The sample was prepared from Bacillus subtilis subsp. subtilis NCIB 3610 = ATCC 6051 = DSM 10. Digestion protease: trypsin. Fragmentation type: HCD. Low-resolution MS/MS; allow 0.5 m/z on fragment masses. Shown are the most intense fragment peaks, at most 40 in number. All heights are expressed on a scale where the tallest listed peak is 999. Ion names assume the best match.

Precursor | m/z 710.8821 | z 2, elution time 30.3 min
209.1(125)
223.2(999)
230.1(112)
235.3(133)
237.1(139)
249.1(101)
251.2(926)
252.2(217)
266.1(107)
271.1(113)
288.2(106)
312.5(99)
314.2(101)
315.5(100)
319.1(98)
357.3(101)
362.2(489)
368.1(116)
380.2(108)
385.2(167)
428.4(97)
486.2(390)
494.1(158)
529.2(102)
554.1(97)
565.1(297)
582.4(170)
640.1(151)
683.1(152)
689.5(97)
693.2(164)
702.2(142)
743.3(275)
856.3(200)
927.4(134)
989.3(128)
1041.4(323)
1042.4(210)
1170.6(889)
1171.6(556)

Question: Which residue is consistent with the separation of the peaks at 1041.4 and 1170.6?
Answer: A residue mass of 129.0, that of glutamate (E), matches the observed gap of 129.2.

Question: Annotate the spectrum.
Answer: {"y2+ +LR": 288.2, "y3+ +P": 385.2, "y4+ +T": 486.2, "y6+ +QE": 743.3, "y7+ +I": 856.3, "y8+ +A": 927.4, "y9+ +N": 1041.4, "y10+ +E": 1170.6, "b2+ +HL": 251.2, "b3+ +E": 380.2, "b4+ +N": 494.1, "b5+ +A": 565.1, "y2-NH3+": 271.1, "y3-NH3+": 368.1, "b3-H2O+": 362.2, "a2+": 223.2, "y9+ 13C": 1042.4, "y10+ 13C": 1171.6}

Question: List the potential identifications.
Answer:
  HLENAIQETPLR [high, 99%]

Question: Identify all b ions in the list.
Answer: b2, b3, b4 and b5.